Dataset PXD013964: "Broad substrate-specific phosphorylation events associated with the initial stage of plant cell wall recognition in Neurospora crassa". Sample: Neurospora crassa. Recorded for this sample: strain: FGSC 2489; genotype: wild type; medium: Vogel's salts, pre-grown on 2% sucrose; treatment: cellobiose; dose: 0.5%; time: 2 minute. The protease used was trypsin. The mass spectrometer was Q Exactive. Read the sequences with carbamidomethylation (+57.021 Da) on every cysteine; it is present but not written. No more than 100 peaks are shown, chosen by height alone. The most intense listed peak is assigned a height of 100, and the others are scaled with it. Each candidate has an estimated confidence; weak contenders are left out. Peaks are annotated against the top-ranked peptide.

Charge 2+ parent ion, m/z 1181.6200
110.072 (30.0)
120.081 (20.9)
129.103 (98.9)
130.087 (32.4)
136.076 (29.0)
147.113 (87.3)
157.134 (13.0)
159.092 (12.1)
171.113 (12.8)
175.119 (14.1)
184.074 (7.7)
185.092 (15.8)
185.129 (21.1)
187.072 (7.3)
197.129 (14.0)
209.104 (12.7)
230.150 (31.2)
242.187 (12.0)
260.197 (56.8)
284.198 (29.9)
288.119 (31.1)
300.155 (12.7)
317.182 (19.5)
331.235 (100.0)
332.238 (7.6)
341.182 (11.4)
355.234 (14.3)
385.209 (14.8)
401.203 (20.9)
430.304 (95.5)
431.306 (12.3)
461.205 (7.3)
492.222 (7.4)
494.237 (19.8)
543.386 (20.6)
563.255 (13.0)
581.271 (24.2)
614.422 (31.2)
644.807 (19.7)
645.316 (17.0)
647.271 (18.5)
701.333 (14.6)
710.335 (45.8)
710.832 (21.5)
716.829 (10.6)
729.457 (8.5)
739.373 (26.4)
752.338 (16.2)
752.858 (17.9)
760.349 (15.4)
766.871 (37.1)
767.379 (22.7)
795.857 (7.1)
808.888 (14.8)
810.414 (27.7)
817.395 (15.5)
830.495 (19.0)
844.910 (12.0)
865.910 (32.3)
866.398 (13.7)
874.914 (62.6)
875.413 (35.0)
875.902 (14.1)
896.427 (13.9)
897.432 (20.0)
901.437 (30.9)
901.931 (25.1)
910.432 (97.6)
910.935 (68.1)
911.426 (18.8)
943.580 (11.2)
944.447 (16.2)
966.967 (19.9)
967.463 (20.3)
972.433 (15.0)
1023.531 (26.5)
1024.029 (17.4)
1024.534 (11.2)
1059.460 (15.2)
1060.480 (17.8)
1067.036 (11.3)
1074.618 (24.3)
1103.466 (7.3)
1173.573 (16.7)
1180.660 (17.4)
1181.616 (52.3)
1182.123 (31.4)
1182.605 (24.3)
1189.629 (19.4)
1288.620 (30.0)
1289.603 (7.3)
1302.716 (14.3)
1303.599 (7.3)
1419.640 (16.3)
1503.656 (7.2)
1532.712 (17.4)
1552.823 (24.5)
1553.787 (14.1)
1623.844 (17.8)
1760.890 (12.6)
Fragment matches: 147.113 (y1 +K), 260.197 (y2 +L), 331.235 (y3 +A), 430.304 (y4 +V), 543.386 (y5 +I), 614.422 (y6 +A), 729.457 (y7 +D), 830.495 (y8 +T), 943.580 (y9 +I), 1074.618 (y10 +M), 1189.629 (y11 +D), 1302.716 (y12 +L), 1552.823 (y14 +SY), 1623.844 (y15 +A), 1760.890 (y16 +H), 1023.531 (y19++ +PST), 1067.036 (y20++ +S), 230.150 (b2 +TK), 317.182 (b3 +S), 739.373 (b7), 810.414 (b8 +A), 897.432 (b9 +S), 1173.573 (b11 +YL), 1288.620 (b12 +D), 644.807 (b12++), 1419.640 (b13 +M), 710.335 (b13++), 1532.712 (b14 +I), 766.871 (b14++), 817.395 (b15++ +T), 874.914 (b16++ +D), 910.432 (b17++ +A), 966.967 (b18++ +I), 129.103 (y1-H2O), 130.087 (y1-NH3), 242.187 (y2-H2O), 300.155 (b3-NH3), 701.333 (b13-H2O++), 808.888 (b15-NH3++), 865.910 (b16-H2O++), 866.398 (b16-NH3++), 901.437 (b17-H2O++), 1181.616 (p++), 157.134 (int. AI-CO), 171.113 (int. VA), 185.092 (int. SP), 185.129 (int. AI), 187.072 (int. DA), 209.104 (int. HA), 284.198 (int. AIV), 288.119 (int. TDA), 355.234 (int. AIVA), 401.203 (int. ITDA), 461.205 (int. DMIT), 494.237 (int. PSTHA), 110.072 (imm(H)), 136.076 (imm(Y)), 332.238 (y3 isotope), 431.306 (y4 isotope), 710.832 (b13++ isotope), 767.379 (b14++ isotope), 875.413 (b16++ isotope), 901.931 (b17-H2O++ isotope), 910.935 (b17++ isotope), 967.463 (b18++ isotope), 1024.029 (y19++ isotope), 1024.534 (y19++ 2nd isotope), 1182.123 (p++ isotope)
ID: TKSPSTHASYLDMITDAIVALK [almost certain]
Modifications: none
Chemical formula: C104H172N26O34S
Calculated mass: 2361.2250 Da
Bond coverage: 18 of 21
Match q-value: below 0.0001
Protein's organism: Neurospora crassa
Observed mass: 2361.225 Da
Order taken from the database: T1-K2, P4-T6